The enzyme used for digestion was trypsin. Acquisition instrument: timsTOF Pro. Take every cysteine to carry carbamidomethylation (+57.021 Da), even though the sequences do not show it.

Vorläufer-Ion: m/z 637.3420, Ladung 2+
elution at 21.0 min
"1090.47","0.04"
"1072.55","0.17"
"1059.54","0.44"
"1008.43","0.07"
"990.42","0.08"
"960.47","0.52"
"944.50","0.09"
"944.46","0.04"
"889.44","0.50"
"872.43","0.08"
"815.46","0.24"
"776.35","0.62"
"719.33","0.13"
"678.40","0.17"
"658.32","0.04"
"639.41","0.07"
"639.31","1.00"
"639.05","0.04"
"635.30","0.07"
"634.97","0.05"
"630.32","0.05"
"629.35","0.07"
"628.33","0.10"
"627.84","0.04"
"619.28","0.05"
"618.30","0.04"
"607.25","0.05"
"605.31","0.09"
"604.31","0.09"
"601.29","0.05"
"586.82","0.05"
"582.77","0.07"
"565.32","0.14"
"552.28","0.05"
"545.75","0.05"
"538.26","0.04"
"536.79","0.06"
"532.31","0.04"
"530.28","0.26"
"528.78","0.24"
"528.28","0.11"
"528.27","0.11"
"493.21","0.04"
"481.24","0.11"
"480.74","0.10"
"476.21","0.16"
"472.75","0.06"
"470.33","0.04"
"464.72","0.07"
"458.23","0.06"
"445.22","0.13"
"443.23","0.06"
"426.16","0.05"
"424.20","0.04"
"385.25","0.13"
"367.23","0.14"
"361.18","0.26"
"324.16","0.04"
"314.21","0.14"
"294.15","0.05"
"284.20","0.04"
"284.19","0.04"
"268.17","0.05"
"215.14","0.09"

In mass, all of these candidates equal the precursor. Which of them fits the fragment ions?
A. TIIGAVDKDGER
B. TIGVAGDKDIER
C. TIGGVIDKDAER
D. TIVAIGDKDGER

D, namely TIVAIGDKDGER. Counting the matched b and y ions gives 11 for A, 4 for B, 4 for C and 15 for D.

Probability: 0.99
Peak assignments:
215.14  b_2
284.20  internal IVA
314.21  b_3
361.18  y_3
367.23  b_4-18
385.25  b_4
445.22  y_8^2
476.21  y_4
480.74  y_9^2
481.24  y_9^2 iso1
530.28  y_10^2
586.82  y_11^2
604.31  y_5
628.33  prec-18^2
719.33  y_6
776.35  y_7
889.44  y_8
960.47  y_9
1059.54  y_10